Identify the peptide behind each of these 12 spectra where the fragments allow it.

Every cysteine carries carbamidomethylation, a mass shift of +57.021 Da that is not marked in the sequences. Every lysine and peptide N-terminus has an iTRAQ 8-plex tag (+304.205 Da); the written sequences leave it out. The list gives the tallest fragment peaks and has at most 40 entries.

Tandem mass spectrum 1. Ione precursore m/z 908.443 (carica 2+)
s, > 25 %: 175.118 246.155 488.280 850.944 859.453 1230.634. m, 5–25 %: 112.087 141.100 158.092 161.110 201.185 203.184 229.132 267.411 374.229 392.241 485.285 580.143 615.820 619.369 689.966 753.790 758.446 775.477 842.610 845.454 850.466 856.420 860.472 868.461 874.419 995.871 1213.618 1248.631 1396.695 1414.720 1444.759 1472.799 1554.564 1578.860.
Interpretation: SLNRS[+79.9663]PSSDLEAR (prob. 90%); else SLNRSPSS[+79.9663]DLEAR (prob. 5%)
Ion assignments for the first candidate:
y1	175.12
y2	246.16
y4	488.28
y8	874.42
b1	392.24
b3	619.37
b4	775.48
y1-NH3	158.09
y2-NH3	229.13
y8-H2O	856.42
b4-NH3	758.45
b9-H3PO4	1230.63
b9-H3PO4++	615.82
precursor-H3PO4++	859.45
imm. R-NH3	112.09

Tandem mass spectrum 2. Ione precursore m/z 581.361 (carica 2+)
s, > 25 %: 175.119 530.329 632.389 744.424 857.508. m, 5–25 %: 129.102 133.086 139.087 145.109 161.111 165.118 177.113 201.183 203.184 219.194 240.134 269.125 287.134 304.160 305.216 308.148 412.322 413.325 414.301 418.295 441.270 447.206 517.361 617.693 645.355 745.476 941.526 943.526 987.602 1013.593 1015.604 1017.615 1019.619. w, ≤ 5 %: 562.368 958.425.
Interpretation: LVDLIER (prob. 99%)
Ion assignments:
y1	175.12
y2	304.16
y4	530.33
y5	645.36
y6	744.42
b1	418.30
b2	517.36
b3	632.39
b4	745.48
b6	987.60
y2-NH3	287.13
internal VDLI	441.27
whole tag	305.22

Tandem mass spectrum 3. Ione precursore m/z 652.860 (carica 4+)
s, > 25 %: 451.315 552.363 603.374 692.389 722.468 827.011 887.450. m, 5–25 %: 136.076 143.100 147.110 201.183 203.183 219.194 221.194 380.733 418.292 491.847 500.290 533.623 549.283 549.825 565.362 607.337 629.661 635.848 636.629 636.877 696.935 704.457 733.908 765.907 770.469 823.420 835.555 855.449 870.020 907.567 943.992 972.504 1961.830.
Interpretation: DKM[+15.9949]VDGLM[+15.9949]DQLGLTK (prob. 99%)
Ion assignments:
y1	451.32
y2	552.36
y4	722.47
y5	835.56
b3++	500.29
b4++	549.83
b5++	607.34
b6++	635.85
b7++	692.39
b8++	765.91
b9++	823.42
b10++	887.45
b11++	943.99
b12++	972.50
y4-H2O	704.46

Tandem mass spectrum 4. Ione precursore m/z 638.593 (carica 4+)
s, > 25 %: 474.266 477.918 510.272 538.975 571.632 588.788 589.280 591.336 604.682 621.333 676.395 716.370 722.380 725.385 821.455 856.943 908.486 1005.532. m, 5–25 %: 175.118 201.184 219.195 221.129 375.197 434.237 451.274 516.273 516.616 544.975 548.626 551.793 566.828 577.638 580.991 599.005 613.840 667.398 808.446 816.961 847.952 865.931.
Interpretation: KRSGSS[+79.9663]TGPPSVTFVAER (prob. 40%); else KRSGS[+79.9663]STGPPSVTFVAER (prob. 25%); else KRS[+79.9663]GSSTGPPSVTFVAER (prob. 15%); else KRSGSST[+79.9663]GPPSVTFVAER (prob. 15%)
Ion assignments for the first candidate:
y1	175.12
y3	375.20
y4	474.27
y5	621.33
y6	722.38
y7	821.46
y8	908.49
y9	1005.53
y10++	551.79
b8++	725.39
b9+++	516.27
b10+++	548.63
b11+++	577.64
b8-H3PO4++	676.40
b11-H3PO4++	816.96
b11-H2O++	856.94

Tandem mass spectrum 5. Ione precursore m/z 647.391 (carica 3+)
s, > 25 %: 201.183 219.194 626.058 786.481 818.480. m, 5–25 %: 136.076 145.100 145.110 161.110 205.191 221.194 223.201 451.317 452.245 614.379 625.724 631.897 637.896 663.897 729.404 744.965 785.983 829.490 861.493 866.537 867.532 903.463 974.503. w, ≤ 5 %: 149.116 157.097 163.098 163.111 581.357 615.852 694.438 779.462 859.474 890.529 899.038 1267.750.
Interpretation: M[+15.9949]TIIKDYK (prob. 99%)
Ion assignments:
y1	451.32
y2	614.38
y3	729.40
y4++	581.36
y5++	637.90
y6++	694.44
y7++	744.97
b1	452.25
b4	779.46
b6++	663.90
precursor-CH4SO+++	626.06
imm. Y	136.08

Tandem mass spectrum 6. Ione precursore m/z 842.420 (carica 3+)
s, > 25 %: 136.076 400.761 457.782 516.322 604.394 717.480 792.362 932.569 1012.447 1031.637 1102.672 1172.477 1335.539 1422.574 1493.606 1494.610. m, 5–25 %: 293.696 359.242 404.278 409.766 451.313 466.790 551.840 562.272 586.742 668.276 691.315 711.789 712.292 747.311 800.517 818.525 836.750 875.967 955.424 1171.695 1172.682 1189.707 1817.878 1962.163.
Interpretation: VTVLTNVASYCGYTESHYR with an M+1 precursor (prob. 99%)
Ion assignments:
y4	562.27
y5	691.32
y6	792.36
y7	955.42
y8	1012.45
y9	1172.48
y9++	586.74
y10	1335.54
y10++	668.28
y11	1422.57
y11++	711.79
y12	1493.61
y12++	747.31
b1	404.28
b3	604.39
b4	717.48
b5	818.53
b6	932.57
b7	1031.64
b8	1102.67
b9	1189.71
b5-H2O	800.52
b9-H2O	1171.70
b9-NH3	1172.68
imm. Y	136.08
y11++ 13C	712.29
y12 13C	1494.61

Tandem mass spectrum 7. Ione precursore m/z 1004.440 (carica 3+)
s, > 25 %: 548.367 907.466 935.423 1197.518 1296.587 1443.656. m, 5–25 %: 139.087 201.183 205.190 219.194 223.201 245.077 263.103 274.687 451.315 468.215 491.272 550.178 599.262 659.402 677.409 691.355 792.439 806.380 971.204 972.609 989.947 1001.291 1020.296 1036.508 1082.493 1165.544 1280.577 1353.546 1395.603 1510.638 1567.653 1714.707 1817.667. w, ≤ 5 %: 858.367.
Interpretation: ADAEDEFDVFGDDDEEDDEPK with an M+1 precursor (prob. 99%)
Ion assignments:
y1	451.32
y2	548.37
y2++	274.69
y3	677.41
y4	792.44
y5	907.47
y6	1036.51
y7	1165.54
y8	1280.58
y9	1395.60
y10	1510.64
y11	1567.65
y12	1714.71
b2	491.27
b4	691.36
b5	806.38
b6	935.42
b7	1082.49
b8	1197.52
b9	1296.59
b10	1443.66
y3-H2O	659.40
internal ED	245.08
internal FD	263.10

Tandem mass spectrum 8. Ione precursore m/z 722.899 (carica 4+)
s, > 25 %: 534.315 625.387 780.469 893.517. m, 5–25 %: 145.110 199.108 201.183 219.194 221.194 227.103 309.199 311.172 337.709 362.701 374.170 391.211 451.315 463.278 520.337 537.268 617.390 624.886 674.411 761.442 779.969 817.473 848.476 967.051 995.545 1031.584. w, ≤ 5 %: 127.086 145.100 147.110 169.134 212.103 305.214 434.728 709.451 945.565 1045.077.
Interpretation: SAAPSVKPVNPEFSSGP[+15.9949]CK with an M+1 precursor (prob. 99%)
Ion assignments:
y1	451.32
y3++	362.70
y4++	391.21
y5++	434.73
b2	463.28
b3	534.32
b6	817.47
b7++	625.39
b10++	780.47
b12++	893.52
b13++	967.05
b15-H2O++	1045.08
internal PE-CO	199.11
internal NP	212.10
internal PE	227.10
internal PVN	311.17
internal PEF	374.17
internal PVNPE	537.27
whole tag	305.21

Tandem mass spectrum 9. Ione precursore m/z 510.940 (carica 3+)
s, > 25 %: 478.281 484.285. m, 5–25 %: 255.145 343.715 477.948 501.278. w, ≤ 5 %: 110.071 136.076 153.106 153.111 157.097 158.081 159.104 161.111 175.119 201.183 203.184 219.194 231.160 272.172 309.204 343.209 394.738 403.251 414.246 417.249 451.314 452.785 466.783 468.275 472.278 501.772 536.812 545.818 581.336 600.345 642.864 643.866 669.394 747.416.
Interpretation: no confident match

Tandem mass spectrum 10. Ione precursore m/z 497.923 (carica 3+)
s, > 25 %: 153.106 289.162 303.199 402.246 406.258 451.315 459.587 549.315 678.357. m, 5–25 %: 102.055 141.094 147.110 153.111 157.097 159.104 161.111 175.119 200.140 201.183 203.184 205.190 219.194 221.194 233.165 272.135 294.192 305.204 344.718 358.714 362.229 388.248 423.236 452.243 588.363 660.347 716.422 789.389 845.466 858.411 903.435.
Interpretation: TLS[+79.9663]QEFINR (prob. 90%); else T[+79.9663]LSQEFINR (prob. 5%)
Ion assignments for the first candidate:
y1	175.12
y2	289.16
y3	402.25
y4	549.32
y5	678.36
b1	406.26
y2-NH3	272.14
y5-H2O	660.35
y6-NH3	789.39
b3-H3PO4	588.36
b4-H3PO4	716.42
b5-H3PO4	845.47
imm. E	102.06

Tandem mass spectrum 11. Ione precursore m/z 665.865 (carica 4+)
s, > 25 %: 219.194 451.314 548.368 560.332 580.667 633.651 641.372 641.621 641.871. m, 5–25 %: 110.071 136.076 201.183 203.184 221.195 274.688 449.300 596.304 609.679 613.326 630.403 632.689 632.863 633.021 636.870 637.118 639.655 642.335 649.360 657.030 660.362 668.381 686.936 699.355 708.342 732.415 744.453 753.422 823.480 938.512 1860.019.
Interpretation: SVS[+79.9663]PGKLLDHDSSTPK (prob. 90%); else S[+79.9663]VSPGKLLDHDSSTPK (prob. 10%)
Ion assignments for the first candidate:
y1	451.31
y2	548.37
y2++	274.69
y5	823.48
y6	938.51
y13+++	668.38
b11+++	613.33
b12+++	642.34
b3-H3PO4	560.33
b7-H3PO4++	630.40
b8-H3PO4++	686.94
b9-H3PO4++	744.45
precursor-H3PO4++++	641.37
imm. H	110.07
precursor-H3PO4++++ 13C	641.62
precursor-H3PO4++++ 13C2	641.87

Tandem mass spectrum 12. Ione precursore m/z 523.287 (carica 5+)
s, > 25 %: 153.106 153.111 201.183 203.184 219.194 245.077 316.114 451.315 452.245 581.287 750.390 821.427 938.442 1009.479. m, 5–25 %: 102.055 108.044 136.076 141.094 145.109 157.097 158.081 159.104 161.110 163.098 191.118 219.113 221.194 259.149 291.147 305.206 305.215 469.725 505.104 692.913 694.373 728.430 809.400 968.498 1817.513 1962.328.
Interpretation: M[+15.9949]ELDEAFASKDDIAK with an M+1 precursor (prob. 99%)
Ion assignments:
y1	451.32
y7++	692.91
y8++	728.43
b1	452.25
b2	581.29
b3	694.37
b4	809.40
b5	938.44
b6	1009.48
internal DEA	316.11
internal SKDD	750.39
imm. E	102.06
whole tag	305.22

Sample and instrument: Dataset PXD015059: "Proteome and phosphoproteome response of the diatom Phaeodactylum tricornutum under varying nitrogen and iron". Species: Phaeodactylum tricornutum. Measurements were performed with LTQ Orbitrap Velos as the instrument.